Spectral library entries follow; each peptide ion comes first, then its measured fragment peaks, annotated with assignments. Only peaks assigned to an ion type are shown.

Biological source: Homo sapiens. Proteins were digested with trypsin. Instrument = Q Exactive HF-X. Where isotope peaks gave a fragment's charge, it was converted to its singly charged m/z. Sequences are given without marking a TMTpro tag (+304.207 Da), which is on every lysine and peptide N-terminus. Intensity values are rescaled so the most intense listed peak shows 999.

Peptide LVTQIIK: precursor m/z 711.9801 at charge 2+
305.214	522	intact tag
390.304	462	a1
418.299	999	b1
451.320	643	y1
517.368	441	b2
564.403	326	y2
618.415	225	b3
677.488	175	y3
746.475	487	b4
859.558	367	b5
906.595	194	y5
972.642	152	b6
1005.663	102	y6
1422.950	290	precursor
Estimated confidence: 99%

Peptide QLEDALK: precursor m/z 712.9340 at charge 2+
305.214	722	intact tag
405.278	253	a1
433.273	857	b1
451.321	982	y1
546.358	335	b2
564.405	379	y2
635.443	497	y3
675.401	327	b3
750.470	224	y4
790.428	999	b4
861.463	511	b5
974.549	306	b6
992.599	179	y6
1424.860	524	precursor
Estimated confidence: 99%

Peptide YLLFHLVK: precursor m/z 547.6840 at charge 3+
110.072	999	imm(H)
120.081	294	imm(F)
136.076	27	imm(Y)
223.156	77	int. HL-CO
251.150	59	int. HL
257.140	26	int. FH-CO
285.135	53	int. FH
305.214	65	intact tag
398.219	39	int. LFH
440.283	48	a1
451.320	283	y1
468.278	182	b1
550.389	354	y2
553.368	32	a2
581.363	331	b2
663.473	179	y3
666.453	45	a3
694.447	528	b3
800.533	84	y4
813.520	82	a4
841.515	454	b4
947.604	20	y5
978.575	79	b5
Estimated confidence: 99%